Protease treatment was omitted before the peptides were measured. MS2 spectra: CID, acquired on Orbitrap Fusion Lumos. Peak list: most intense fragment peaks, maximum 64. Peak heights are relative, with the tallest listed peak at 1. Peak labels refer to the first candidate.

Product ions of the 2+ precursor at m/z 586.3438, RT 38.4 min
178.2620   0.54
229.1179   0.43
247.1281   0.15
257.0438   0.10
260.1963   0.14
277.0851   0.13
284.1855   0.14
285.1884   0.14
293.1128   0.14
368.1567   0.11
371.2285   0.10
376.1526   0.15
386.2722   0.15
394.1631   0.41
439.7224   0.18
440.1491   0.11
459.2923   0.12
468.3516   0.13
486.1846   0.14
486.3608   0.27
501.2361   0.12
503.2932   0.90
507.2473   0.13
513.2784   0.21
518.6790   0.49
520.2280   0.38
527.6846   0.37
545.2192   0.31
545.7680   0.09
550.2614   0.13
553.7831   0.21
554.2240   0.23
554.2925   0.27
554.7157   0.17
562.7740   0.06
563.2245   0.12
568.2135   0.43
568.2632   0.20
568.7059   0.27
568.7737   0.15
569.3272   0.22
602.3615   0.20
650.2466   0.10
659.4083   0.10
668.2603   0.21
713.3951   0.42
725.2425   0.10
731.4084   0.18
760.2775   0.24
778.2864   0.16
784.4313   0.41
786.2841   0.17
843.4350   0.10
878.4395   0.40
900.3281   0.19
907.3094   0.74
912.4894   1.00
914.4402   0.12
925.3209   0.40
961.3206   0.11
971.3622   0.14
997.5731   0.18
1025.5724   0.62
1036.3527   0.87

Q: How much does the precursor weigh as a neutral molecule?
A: Neutral mass: 1170.673 Da; formula: (m/z − 1.00728) × 2.

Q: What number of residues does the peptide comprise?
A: Length: 10 residues.

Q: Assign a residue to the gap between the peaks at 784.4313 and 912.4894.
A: With a residue mass of 128.0586, glutamine (Q) matches the gap of 128.0581.

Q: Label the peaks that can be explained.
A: 260.20 [y2], 459.29 [y4], 659.41 [y6], 513.28 [b4], 713.40 [b6], 784.43 [b7], 912.49 [b8], 1025.57 [b9], 371.23 [y3-NH3], 997.57 [y9-H2O]

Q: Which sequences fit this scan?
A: RINESLAQLK
Posterior probability: 0.99
Next best: none close